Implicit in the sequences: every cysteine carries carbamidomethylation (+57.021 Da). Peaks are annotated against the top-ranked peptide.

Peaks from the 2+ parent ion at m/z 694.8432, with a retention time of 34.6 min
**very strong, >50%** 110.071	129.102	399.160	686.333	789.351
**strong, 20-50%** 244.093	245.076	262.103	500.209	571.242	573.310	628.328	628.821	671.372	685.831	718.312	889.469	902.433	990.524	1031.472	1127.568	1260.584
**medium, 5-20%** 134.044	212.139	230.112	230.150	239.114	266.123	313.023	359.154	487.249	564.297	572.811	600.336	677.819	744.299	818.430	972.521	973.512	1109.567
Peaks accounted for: 134.044 [y1 +D], 262.103 [y2 +Q], 399.160 [y3 +H], 500.209 [y4 +T], 571.242 [y5 +A], 718.312 [y6 +F], 789.351 [y7 +A], 902.433 [y8 +L], 1031.472 [y9 +E], 1260.584 [y11 +TQ], 230.150 [b2 +KT], 487.249 [b4 +QE], 600.336 [b5 +L], 671.372 [b6 +A], 818.430 [b7 +F], 889.469 [b8 +A], 990.524 [b9 +T], 1127.568 [b10 +H], 564.297 [b10²⁺], 628.328 [b11²⁺ +Q], 244.093 [y2-H2O], 245.076 [y2-NH3], 212.139 [b2-H2O], 972.521 [b9-H2O], 973.512 [b9-NH3], 1109.567 [b10-H2O], 685.831 [precursor-H2O²⁺], 686.333 [precursor-NH3²⁺], 230.112 [TQ internal], 239.114 [TH internal], 266.123 [HQ internal], 359.154 [TQE internal], 110.071 [imm. H]
Sequence: KTQELAFATHQD
Probability: 0.99
Molecular formula: C60H93N17O21
Precursor error: -1.0 ppm
Share of listed intensity explained: 80%
Cleavages seen: 11 of 11
Protein: Dedicator of cytokinesis protein 7 (DOCK7, Q96N67)
Location: 2003-2014
Measured neutral mass: 1387.672 Da

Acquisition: The sample analysed here came from Homo sapiens. Spectra were acquired by HCD fragmentation.